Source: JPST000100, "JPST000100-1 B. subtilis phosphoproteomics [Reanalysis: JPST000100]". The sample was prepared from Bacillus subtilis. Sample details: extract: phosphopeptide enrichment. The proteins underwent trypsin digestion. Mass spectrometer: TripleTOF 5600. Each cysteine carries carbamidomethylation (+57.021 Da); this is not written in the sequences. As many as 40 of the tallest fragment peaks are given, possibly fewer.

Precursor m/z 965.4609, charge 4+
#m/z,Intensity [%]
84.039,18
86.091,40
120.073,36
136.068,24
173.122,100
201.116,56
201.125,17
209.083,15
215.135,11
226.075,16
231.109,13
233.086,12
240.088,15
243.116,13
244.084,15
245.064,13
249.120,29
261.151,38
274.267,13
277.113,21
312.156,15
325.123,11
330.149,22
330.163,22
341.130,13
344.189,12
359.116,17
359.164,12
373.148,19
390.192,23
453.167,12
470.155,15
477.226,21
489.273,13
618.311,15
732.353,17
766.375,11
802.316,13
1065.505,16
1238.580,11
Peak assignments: 261.151: y2 +NK, 489.273: y4 +DI, 618.311: y5 +E, 732.353: y6 +N, 1065.505: y9 +GFE, 201.125: b2 +SL, 330.163: b3 +E, 477.226: b4 +F, 312.156: b3-18
Candidate: SLEFIEQTEGNWHSIANQFYSLAQGFENEDINK, very likely, 90%
Chemical formula: C172H248N44O58; Matched intensity: 21%; Species: Bacillus subtilis; Measured neutral mass: 3857.814 Da; Order not fixed by the main ion series: S1-L2, I5-Q24, G25-E27, D30-I31, N32-K33